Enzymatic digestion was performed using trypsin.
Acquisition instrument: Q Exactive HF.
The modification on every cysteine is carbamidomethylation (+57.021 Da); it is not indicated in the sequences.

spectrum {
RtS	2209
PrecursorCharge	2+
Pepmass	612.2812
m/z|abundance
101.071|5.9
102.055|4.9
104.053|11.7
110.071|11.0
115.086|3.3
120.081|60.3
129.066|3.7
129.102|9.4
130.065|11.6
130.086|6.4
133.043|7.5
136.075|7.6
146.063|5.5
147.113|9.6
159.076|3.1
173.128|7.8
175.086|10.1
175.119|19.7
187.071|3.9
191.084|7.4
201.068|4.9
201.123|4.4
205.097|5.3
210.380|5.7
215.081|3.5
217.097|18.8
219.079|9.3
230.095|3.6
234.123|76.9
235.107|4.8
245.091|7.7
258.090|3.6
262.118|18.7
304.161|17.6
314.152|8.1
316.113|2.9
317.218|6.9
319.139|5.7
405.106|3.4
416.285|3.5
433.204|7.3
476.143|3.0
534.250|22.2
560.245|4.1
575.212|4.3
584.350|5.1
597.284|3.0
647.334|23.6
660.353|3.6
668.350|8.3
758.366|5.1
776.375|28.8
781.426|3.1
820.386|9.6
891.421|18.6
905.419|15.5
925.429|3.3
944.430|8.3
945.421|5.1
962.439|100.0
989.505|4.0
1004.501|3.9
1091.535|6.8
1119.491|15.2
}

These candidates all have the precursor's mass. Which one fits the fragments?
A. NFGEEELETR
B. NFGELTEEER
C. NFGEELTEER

C - NFGEELTEER. b and y ions matched in the spectrum: 7 for A, 8 for B and 10 for C.

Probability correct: 99%
Peak annotations:
175.119,y(1)
304.161,y(2)
433.204,y(3)
534.250,y(4)
647.334,y(5)
776.375,y(6)
905.419,y(7)
962.439,y(8)
262.118,b(2)
319.139,b(3)
758.366,y(6)-H2O
944.430,y(8)-H2O
945.421,y(8)-NH3
245.091,b(2)-NH3
234.123,a(2)
159.076,int GE-CO
187.071,int GE
205.097,int FG
316.113,int GEE
102.055,Imm-E
120.081,Imm-F